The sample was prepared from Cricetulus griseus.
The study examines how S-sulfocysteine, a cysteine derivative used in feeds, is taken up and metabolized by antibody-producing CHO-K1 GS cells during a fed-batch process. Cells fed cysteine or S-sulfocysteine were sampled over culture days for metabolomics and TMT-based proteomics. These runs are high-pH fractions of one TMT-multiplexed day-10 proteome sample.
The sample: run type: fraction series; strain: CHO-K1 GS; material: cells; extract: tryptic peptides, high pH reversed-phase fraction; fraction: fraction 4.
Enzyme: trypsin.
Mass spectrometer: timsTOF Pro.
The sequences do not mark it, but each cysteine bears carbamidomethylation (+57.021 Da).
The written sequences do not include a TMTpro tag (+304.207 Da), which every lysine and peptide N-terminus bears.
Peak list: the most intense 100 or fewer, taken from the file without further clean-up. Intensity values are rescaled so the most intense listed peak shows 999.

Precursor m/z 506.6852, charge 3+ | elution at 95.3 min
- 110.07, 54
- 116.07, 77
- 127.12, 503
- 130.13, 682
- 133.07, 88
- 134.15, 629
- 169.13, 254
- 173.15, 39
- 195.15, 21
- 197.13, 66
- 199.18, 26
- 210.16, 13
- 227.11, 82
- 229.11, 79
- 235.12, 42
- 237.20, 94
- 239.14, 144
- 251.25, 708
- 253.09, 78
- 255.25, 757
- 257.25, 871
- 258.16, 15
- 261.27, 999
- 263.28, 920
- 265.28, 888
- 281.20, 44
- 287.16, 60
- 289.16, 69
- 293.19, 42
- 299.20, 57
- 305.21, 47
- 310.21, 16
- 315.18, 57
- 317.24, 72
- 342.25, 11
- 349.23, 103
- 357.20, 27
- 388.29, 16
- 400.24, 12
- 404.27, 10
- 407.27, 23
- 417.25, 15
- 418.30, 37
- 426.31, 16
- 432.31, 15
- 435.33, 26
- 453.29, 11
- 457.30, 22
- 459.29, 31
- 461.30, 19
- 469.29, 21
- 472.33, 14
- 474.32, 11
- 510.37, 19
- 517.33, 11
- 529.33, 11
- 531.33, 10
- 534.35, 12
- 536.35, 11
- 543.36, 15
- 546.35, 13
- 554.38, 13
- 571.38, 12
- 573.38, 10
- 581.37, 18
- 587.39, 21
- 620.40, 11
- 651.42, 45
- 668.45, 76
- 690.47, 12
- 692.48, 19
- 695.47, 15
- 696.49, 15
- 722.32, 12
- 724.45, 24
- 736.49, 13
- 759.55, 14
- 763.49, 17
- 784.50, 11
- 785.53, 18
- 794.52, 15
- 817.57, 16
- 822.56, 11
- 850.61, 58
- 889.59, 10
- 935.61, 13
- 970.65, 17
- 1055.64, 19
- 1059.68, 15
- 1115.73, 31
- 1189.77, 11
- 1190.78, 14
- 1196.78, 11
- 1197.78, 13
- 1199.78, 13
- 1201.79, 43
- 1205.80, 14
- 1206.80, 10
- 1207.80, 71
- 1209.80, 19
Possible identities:
#1 LKPVLIAR	90%
Mods: only the fixed ones; Formula: C59[13C]14H130N14[15N]4O15; Calculated monoisotopic mass: 1517.0314 Da; Explained intensity: 21%; Bonds covered: 4 of 7; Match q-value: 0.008; Precursor neutral mass: 1517.034 Da; Residues the ladder does not order: L5-R8
Peak identities:
472.33  y4
571.38  y5
668.45  y6
418.30  b1
850.61  b2
651.42  y6-NH3
305.21  intact tag
127.12  tag reporter
130.13  tag reporter
134.15  tag reporter